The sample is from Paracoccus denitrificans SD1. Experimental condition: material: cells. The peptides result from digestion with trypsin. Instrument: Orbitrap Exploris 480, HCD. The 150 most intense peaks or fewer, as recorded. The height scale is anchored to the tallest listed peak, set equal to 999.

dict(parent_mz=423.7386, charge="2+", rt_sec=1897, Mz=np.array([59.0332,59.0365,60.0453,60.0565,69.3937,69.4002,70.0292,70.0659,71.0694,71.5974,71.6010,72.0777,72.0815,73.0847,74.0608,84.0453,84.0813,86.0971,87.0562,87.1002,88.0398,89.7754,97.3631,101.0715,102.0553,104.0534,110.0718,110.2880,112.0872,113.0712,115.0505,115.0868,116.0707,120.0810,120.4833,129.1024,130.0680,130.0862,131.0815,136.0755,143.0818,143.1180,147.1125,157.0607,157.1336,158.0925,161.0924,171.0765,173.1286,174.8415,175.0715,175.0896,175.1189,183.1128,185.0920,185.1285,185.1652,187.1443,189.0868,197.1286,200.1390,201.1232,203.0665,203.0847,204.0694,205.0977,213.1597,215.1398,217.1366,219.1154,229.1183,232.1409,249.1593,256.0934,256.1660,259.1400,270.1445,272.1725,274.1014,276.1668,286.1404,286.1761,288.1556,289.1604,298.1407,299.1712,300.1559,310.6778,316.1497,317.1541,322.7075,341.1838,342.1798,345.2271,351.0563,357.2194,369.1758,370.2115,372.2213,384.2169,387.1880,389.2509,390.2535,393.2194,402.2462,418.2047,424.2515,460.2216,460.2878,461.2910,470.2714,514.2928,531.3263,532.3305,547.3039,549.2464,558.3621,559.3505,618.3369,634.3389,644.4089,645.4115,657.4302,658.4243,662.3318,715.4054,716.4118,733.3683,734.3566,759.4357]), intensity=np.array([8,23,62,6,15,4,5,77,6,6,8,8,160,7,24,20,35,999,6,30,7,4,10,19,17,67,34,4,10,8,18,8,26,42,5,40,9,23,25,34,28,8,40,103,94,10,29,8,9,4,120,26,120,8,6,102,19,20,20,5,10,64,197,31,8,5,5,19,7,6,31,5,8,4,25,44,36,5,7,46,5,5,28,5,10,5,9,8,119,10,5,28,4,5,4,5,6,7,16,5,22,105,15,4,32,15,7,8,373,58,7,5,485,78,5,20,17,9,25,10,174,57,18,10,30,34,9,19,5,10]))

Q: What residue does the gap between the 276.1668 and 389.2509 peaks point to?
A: Peak-to-peak difference 113.0841; matches leucine or isoleucine (L/I), residue mass 113.0841.

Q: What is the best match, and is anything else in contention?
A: SDLAALTR
Confidence in the match: firm, 99%

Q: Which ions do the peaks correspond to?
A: a1 = 60.0453; T immonium = 74.0608; L/I immonium = 86.0971; L/I immonium 13C = 87.1002; D immonium = 88.0398; R-NH3 immonium = 112.0872; AA-CO internal = 115.0868; AA internal = 143.0818; y1-NH3 = 158.0925; a2 = 175.0715; y1 = 175.1189; LT-CO internal = 187.1443; LT-H2O internal = 197.1286; DL-CO internal = 201.1232; b2 = 203.0665; b2 13C = 204.0694; LT internal = 215.1398; DL internal = 229.1183; LAA internal = 256.1660; y2-NH3 = 259.1400; y2 = 276.1668; ALT internal = 286.1761; a3 = 288.1556; b3-H2O = 298.1407; DLA internal = 300.1559; b3 = 316.1497; b3 13C = 317.1541; y6++ = 322.7075; b4-H2O = 369.1758; y3-NH3 = 372.2213; b4 = 387.1880; y3 = 389.2509; y3 13C = 390.2535; y4 = 460.2878; y4 13C = 461.2910; y5 = 531.3263; y5 13C = 532.3305; y6 = 644.4089; y6 13C = 645.4115; y7 = 759.4357
Apparently also in the isolation window: IALMEGGR, charge 2, m/z 423.73; its peaks: b2 = 185.1285; y2 = 232.1409; y3 = 289.1604; y4 = 418.2047; y5 = 549.2464; y6 = 662.3318; y7 = 733.3683